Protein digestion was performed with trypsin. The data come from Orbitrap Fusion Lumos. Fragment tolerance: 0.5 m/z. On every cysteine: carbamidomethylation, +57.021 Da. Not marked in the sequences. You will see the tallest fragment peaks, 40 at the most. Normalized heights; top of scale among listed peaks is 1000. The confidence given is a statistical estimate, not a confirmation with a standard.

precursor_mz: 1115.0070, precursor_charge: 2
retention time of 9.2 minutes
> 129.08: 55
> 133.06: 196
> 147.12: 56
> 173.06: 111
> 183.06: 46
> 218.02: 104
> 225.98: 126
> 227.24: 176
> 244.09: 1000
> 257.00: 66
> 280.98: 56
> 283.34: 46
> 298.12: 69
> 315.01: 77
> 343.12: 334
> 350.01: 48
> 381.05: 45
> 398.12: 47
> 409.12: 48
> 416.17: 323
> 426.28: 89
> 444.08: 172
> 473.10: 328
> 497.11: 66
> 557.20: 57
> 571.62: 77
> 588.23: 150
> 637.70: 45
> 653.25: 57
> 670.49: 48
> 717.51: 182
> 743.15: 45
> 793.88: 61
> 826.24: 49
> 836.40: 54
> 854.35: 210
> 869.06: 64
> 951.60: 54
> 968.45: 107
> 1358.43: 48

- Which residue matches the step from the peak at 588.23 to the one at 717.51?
  Observed difference: 129.28. Matching residue: glutamate (E). Residue mass: 129.04.

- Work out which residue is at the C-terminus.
  Lysine, i.e. K.

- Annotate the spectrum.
  147.12 (y1 +K), 218.02 (y2 +A), 416.17 (y4 +PT), 473.10 (y5 +G), 588.23 (y6 +D), 717.51 (y7 +E), 968.45 (y9 +NH), 793.88 (y14^2), 244.09 (b2 +DQ), 343.12 (b3 +V), 444.08 (b4 +T), 129.08 (y1-H2O), 398.12 (y4-H2O), 836.40 (y8-H2O), 225.98 (b2-H2O), 227.24 (b2-NH3), 426.28 (b4-H2O), 497.11 (b5-H2O), 315.01 (a3), 854.35 (y8 or b8-NH3)

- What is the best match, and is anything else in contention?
  DQVTAQDIFQDNHEDGPTAK
Posterior probability: 0.99

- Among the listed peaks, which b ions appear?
  b2, b3 and b4.

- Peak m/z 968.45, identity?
  m/z: 968.45 | Ion: y9 | Description: the last 9 residues (NHEDGPTAK), charge 1+

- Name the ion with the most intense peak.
  The m/z 244.09 peak is b2, meaning the first 2 residues (DQ), charge 1+.